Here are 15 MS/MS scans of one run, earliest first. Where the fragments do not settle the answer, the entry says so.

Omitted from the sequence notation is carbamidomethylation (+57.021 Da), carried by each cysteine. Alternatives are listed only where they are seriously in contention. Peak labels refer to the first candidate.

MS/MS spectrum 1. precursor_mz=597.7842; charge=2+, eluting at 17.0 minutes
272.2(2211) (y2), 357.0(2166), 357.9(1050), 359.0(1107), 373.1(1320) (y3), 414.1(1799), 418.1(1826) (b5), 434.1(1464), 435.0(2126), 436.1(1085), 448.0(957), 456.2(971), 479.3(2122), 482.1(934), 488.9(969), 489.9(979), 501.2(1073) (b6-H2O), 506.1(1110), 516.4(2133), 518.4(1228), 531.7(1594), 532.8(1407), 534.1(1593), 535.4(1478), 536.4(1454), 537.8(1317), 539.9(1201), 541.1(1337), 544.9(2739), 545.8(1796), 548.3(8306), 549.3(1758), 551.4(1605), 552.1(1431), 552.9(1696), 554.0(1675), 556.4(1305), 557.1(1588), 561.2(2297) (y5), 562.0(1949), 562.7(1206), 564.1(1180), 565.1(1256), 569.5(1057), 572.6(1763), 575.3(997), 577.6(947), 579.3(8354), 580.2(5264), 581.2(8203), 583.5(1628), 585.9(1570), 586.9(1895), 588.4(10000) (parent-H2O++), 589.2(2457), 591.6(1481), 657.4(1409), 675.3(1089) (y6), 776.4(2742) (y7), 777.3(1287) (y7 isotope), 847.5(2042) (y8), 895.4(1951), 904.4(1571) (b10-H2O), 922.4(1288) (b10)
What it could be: {"MSGAATNTSTPR isolated at M+1": "99%"}
Monoisotopic mass: 1192.5506 Da
Intensity explained: 22%
Bond coverage: 6 of 11

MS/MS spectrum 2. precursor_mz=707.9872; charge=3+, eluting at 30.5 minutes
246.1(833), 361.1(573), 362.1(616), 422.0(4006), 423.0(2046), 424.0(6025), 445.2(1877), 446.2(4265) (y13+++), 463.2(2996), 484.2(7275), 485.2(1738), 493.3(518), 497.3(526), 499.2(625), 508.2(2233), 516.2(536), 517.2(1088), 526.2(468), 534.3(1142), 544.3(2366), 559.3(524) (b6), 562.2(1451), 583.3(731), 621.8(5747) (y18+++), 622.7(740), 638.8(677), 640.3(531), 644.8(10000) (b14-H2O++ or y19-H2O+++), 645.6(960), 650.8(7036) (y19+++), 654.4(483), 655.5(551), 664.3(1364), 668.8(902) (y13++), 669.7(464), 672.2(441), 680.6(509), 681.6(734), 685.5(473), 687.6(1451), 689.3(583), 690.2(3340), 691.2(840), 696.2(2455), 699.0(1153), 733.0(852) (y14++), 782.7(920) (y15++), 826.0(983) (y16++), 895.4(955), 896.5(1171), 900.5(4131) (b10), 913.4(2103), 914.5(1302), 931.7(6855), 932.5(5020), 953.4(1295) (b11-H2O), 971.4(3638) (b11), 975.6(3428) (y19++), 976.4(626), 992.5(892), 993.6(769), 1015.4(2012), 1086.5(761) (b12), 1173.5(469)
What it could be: {"ATSPDSVQGGAN(+0.98)GYGYSHQPK": "75%", "ATSPDSVQGGANGYGYSHQ(+0.98)PK": "5%", "another sequence or form": "20%"}
The site of the modification is ambiguous.

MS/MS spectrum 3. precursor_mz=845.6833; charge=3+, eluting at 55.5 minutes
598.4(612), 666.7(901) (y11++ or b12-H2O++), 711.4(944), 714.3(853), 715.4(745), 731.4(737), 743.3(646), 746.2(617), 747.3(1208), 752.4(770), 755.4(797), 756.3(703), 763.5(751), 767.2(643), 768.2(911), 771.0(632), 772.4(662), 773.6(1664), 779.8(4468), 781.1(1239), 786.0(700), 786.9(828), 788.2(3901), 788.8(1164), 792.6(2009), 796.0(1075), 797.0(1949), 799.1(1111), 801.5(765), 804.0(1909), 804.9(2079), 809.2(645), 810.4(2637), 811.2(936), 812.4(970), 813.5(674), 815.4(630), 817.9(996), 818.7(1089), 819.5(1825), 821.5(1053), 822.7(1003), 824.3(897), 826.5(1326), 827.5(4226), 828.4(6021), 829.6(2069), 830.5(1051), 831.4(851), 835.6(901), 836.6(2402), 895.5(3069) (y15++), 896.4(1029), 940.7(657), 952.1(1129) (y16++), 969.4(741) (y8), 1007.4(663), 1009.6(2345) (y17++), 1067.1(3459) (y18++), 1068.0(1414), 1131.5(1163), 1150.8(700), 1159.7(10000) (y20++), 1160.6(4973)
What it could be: {"SEGQDDLLDDDFSKDEDDYANK isolated at M+1": "80%", "another sequence or form": "20%"}

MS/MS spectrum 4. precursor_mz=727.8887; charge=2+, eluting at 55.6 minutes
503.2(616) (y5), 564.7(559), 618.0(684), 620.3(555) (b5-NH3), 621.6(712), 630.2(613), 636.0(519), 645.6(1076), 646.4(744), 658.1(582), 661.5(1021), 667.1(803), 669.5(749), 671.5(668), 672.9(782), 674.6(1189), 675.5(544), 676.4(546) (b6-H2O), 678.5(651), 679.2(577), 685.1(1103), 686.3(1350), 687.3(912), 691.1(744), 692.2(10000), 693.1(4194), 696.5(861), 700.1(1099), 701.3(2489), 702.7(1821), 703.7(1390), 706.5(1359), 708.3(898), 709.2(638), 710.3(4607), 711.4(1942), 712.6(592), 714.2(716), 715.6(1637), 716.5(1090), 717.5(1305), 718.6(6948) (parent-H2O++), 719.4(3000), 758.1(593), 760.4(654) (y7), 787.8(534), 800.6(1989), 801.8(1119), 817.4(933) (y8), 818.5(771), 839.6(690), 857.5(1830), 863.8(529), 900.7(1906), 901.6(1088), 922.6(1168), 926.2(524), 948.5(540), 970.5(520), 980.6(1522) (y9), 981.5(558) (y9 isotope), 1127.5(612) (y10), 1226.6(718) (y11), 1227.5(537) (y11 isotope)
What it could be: {"QVVFYGEQSVLGK isolated at M+1": "70%", "another sequence or form": "30%"}

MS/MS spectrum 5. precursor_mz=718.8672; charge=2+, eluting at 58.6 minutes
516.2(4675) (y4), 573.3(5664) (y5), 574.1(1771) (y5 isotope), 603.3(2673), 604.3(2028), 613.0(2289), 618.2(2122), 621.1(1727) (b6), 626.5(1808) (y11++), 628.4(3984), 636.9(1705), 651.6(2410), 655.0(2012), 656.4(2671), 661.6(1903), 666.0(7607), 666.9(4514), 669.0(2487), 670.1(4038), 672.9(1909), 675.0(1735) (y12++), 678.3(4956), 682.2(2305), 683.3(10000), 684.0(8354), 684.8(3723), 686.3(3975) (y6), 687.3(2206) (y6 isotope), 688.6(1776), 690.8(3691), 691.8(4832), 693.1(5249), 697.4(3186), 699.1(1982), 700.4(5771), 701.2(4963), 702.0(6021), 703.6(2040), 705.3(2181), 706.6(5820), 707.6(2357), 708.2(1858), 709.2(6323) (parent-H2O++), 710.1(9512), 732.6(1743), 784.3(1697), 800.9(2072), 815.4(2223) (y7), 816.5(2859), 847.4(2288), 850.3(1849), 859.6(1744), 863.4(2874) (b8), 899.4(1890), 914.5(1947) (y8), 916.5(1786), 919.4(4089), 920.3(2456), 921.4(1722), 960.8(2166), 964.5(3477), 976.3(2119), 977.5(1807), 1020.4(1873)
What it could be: {"SPYSSVEIGPLMR isolated at M+1": "99%"}
Monoisotopic mass: 1434.7177 Da
Intensity explained: 18%
Bond coverage: 7 of 12

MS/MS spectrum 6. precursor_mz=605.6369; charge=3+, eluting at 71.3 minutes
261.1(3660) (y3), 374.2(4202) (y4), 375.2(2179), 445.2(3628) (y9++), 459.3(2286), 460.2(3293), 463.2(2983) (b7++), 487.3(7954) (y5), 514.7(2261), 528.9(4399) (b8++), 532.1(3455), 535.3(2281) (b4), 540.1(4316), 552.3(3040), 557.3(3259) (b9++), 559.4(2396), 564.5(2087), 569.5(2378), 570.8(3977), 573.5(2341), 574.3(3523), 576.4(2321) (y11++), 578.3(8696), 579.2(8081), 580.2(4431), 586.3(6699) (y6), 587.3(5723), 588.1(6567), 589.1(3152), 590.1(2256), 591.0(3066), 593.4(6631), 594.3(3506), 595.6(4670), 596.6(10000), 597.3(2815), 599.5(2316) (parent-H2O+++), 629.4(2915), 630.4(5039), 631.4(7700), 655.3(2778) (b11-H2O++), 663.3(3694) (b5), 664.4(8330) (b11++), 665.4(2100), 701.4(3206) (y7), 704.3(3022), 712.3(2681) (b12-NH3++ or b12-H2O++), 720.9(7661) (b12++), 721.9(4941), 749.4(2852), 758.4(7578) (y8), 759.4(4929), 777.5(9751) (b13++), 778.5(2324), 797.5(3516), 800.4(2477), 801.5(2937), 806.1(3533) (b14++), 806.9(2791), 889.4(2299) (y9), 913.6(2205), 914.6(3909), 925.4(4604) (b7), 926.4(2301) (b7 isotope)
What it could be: {"KGYWQFDMGDVLIGGK isolated at M+1": "99%"}
Monoisotopic mass: 1812.8869 Da
Intensity explained: 39%
Bond coverage: 10 of 15

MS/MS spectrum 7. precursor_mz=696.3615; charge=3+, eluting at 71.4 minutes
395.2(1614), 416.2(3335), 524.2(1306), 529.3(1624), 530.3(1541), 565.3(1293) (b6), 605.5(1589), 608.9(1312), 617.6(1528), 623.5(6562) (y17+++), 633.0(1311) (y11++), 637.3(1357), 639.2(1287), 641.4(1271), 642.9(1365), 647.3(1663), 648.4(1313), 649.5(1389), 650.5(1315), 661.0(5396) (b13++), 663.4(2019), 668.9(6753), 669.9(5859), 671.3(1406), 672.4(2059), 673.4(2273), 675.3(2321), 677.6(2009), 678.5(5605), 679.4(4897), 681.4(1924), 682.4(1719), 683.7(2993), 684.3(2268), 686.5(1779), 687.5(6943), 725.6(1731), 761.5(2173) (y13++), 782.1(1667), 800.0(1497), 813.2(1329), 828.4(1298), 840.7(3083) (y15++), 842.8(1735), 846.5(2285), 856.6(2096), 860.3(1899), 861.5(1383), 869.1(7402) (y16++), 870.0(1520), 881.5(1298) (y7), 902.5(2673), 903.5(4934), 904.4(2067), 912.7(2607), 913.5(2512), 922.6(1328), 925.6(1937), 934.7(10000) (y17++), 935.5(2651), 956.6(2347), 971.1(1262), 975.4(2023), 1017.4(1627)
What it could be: {"FAMGGTEKPSAQDFVFLLK isolated at M+1": "40%", "another sequence or form": "60%"}

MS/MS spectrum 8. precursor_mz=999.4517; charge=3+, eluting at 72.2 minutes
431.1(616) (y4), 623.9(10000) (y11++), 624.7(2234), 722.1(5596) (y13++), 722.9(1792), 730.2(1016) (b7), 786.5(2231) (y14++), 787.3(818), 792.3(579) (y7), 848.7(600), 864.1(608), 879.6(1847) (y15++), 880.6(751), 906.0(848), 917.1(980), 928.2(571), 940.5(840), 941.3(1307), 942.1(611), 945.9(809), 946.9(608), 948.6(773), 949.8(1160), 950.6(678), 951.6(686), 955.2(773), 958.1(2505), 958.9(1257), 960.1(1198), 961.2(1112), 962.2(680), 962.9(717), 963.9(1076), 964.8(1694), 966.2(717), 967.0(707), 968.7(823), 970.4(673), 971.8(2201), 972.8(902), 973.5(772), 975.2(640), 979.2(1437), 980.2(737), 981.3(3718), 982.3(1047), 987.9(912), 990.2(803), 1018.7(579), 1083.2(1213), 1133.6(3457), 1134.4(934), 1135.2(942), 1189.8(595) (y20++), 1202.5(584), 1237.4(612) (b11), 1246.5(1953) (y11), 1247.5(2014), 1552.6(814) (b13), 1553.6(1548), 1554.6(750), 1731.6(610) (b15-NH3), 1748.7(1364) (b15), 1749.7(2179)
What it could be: {"VDEDGTITENYWEPVPNDQDFVAANR isolated at M+2": "85%", "another sequence or form": "15%"}
Monoisotopic mass: 2993.3315 Da
Intensity explained: 32%
Bond coverage: 8 of 25

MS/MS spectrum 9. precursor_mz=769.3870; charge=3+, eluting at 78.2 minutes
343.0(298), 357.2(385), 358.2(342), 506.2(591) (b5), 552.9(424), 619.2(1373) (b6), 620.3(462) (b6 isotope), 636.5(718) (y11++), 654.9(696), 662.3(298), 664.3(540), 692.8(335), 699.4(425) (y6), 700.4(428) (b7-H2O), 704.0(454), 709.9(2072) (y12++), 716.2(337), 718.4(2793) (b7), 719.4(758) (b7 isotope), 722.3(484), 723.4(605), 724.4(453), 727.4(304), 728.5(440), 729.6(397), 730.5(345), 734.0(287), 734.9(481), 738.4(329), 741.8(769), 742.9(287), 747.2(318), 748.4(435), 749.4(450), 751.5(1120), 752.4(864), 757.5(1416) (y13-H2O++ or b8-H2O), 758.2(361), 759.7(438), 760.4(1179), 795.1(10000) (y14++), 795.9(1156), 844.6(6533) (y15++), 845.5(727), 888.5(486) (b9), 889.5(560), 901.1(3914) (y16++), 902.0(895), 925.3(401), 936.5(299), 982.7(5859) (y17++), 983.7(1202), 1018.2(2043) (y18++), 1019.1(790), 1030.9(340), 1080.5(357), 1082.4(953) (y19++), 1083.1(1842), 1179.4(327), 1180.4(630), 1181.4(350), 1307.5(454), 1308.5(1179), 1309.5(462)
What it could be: {"AAEAYLVGLFEDTNLCAIHAK": "99%"}
Monoisotopic mass: 2305.1413 Da
Precursor mass error: -0.9 ppm
Intensity explained: 61%
Bond coverage: 9 of 20
Specificity: one end was not made by the enzyme

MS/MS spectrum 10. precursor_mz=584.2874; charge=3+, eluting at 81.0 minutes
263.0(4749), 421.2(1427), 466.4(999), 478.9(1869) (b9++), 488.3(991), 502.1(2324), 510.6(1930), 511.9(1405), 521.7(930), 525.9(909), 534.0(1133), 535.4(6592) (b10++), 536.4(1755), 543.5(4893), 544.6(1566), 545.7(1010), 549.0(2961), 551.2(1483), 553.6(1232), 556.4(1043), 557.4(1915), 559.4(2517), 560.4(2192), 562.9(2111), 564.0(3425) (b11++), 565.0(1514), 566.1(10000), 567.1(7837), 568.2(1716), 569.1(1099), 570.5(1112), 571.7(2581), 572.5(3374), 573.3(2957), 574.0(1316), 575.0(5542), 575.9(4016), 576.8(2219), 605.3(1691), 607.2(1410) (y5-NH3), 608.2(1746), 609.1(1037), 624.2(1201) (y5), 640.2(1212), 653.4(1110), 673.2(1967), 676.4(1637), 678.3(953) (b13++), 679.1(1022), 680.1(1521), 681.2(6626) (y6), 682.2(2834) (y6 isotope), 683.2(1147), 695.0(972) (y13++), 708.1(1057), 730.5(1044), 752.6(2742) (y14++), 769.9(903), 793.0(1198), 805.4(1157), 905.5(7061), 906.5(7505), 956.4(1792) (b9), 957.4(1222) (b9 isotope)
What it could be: {"DMDSPAILLLGDNYGR isolated at M+1": "70%", "another sequence or form": "30%"}

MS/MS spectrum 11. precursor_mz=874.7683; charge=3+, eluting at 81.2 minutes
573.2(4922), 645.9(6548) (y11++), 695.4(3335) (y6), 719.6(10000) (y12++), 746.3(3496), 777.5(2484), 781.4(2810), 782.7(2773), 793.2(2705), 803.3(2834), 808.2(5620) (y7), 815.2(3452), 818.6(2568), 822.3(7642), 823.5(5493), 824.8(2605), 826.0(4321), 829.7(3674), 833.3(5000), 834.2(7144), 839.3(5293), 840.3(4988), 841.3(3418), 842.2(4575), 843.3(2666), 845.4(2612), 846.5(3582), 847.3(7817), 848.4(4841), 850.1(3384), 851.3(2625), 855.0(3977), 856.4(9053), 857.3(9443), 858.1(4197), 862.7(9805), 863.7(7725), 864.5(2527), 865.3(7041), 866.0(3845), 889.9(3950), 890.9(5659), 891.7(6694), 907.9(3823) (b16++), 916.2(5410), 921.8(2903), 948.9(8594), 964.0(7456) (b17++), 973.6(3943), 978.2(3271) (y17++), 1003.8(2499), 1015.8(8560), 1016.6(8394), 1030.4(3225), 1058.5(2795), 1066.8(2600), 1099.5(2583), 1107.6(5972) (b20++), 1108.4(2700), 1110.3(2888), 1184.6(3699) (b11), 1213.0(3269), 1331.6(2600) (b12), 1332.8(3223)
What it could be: {"VLVNLQSEDGEFPQQEIMGVFNK isolated at M+1": "60%", "another sequence or form": "40%"}

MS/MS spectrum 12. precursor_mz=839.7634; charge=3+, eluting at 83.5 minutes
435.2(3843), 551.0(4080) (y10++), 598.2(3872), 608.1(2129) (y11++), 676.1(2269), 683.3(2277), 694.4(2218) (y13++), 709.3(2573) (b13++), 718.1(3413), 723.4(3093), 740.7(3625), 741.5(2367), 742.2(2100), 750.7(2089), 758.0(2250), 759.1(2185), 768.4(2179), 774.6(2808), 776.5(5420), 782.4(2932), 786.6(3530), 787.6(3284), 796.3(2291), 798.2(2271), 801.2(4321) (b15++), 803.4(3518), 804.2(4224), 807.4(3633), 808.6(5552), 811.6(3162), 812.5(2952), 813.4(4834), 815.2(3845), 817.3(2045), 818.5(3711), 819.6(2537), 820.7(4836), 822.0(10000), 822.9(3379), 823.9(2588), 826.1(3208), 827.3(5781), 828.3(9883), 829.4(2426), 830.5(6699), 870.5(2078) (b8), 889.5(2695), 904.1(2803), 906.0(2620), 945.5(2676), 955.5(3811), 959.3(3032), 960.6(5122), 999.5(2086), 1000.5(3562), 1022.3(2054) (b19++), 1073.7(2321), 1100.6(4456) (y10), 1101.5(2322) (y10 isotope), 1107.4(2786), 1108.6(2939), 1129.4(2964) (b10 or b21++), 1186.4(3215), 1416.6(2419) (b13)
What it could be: {"TLDGIQIEMQATDPSEISLDVIK isolated at M+1": "85%", "another sequence or form": "15%"}
Monoisotopic mass: 2515.2727 Da
Intensity explained: 14%
Bond coverage: 6 of 22

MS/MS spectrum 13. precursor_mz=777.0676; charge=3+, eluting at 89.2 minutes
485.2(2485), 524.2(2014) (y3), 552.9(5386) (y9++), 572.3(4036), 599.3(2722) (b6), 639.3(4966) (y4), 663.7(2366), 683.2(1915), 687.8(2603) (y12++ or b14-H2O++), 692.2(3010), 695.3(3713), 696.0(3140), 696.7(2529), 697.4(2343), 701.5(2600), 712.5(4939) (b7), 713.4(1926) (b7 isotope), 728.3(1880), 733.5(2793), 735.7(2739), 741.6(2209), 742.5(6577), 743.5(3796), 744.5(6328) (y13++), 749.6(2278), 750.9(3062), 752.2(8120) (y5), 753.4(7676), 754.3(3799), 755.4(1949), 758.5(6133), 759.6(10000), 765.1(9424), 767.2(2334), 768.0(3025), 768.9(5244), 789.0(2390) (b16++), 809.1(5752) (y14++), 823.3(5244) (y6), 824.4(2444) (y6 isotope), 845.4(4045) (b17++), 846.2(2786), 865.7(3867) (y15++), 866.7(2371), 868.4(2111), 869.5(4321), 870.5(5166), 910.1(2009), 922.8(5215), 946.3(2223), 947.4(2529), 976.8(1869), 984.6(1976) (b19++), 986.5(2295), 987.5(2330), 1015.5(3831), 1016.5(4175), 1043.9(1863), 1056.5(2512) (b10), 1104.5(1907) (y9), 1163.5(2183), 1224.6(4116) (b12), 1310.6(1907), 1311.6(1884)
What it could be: {"DLEAGLIENTPAPAIAIDYWR isolated at M+1": "99%"}
Monoisotopic mass: 2327.1798 Da
Intensity explained: 32%
Bond coverage: 10 of 20

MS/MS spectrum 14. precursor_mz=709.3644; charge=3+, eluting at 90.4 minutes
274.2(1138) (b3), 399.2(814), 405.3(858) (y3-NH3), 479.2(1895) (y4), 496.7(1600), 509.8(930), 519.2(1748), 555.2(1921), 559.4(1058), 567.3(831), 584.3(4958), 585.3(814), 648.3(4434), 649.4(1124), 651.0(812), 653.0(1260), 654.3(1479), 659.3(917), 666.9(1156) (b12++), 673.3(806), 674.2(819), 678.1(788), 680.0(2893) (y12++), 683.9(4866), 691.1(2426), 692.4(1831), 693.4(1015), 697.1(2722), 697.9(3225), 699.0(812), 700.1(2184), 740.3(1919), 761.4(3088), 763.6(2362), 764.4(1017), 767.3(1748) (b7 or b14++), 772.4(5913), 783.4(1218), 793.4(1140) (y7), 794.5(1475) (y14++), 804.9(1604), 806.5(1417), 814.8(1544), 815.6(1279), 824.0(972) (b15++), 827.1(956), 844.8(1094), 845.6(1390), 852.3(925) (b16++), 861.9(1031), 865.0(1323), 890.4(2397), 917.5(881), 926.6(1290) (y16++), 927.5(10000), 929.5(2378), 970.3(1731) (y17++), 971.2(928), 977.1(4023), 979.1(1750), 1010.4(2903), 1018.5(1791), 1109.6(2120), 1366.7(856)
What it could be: {"DASYTTQPLELLNSLGFQK isolated at M+1": "85%", "another sequence or form": "15%"}
Monoisotopic mass: 2124.0739 Da
Intensity explained: 14%
Bond coverage: 7 of 18

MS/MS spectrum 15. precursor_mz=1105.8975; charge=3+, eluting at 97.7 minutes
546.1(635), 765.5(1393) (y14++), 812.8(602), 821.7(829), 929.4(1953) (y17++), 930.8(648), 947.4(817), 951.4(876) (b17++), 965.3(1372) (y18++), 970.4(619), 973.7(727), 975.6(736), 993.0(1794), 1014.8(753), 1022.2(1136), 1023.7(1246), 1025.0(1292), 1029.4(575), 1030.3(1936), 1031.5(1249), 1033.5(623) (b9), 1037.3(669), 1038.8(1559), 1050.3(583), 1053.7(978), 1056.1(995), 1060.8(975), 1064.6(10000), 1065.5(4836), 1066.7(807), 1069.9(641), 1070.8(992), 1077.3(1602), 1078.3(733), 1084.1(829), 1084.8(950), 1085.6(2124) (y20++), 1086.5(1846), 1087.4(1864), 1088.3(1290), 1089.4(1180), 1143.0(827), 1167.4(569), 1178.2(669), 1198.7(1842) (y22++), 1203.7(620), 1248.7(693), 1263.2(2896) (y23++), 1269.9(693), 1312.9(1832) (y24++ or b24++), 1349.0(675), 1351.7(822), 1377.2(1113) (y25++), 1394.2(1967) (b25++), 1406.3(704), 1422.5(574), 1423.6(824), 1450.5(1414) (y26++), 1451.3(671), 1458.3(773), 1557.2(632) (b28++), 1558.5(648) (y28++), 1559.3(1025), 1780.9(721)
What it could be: {"SLSEFQVELIQLASQLN(+0.98)GDHVLNSYPDIGK": "60%", "SLSEFQVELIQLASQLNGDHVLN(+0.98)SYPDIGK": "20%", "another sequence or form": "20%"}
The site of the modification is ambiguous.

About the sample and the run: Enzyme: trypsin. Acquired with CID fragmentation. Low-resolution MS/MS; allow 0.5 m/z on fragment masses.